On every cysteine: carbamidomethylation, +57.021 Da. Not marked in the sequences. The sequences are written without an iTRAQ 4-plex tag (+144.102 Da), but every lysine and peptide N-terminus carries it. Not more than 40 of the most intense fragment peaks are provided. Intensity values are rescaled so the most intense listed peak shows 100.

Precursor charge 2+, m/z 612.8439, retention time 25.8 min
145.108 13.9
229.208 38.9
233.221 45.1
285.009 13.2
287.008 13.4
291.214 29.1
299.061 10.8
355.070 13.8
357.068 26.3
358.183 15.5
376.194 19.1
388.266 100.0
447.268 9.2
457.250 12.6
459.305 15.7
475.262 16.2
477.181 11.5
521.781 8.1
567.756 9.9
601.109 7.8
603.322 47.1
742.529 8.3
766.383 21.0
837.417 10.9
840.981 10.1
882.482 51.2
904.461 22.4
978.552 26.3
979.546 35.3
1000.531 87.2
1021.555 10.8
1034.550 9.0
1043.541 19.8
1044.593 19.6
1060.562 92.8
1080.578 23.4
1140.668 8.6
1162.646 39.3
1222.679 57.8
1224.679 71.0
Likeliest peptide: SGSVQYAPK [0.99]
Elemental formula: C49[13C]6H89N13[15N]2O16 | Error: -1.7 ppm | Backbone bonds with an ion: 6 of 8 | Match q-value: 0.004 | Precursor neutral mass: 1223.673 Da
Fragment annotation:
145.108 13.9 "whole tag"
229.208 38.9 "n/a"
233.221 45.1 "n/a"
285.009 13.2 "n/a"
287.008 13.4 "n/a"
291.214 29.1 "y1"
299.061 10.8 "n/a"
355.070 13.8 "n/a"
357.068 26.3 "n/a"
358.183 15.5 "b3-H2O"
376.194 19.1 "b3"
388.266 100.0 "y2"
447.268 9.2 "a4"
457.250 12.6 "b4-H2O"
459.305 15.7 "y3"
475.262 16.2 "b4"
477.181 11.5 "n/a"
521.781 8.1 "n/a"
567.756 9.9 "n/a"
601.109 7.8 "n/a"
603.322 47.1 "b5"
742.529 8.3 "n/a"
766.383 21.0 "b6"
837.417 10.9 "b7"
840.981 10.1 "n/a"
882.482 51.2 "n/a"
904.461 22.4 "n/a"
978.552 26.3 "n/a"
979.546 35.3 "n/a"
1000.531 87.2 "n/a"
1021.555 10.8 "n/a"
1034.550 9.0 "n/a"
1043.541 19.8 "n/a"
1044.593 19.6 "n/a"
1060.562 92.8 "n/a"
1080.578 23.4 "n/a"
1140.668 8.6 "n/a"
1162.646 39.3 "n/a"
1222.679 57.8 "n/a"
1224.679 71.0 "prec"

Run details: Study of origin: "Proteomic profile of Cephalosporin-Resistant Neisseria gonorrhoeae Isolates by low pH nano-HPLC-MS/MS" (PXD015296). Organism of origin: Neisseria gonorrhoeae. Recorded for this sample: material: cells; medium: GC agar; time: 20 h growth; extract: whole-cell lysate, tryptic peptides; itraq channels: reference strain ATCC 49226 (114) and three cephalosporin-resistant clinical isolates (115, 116, 117). The peptides result from digestion with trypsin. What were the spectra measured on? Q Exactive.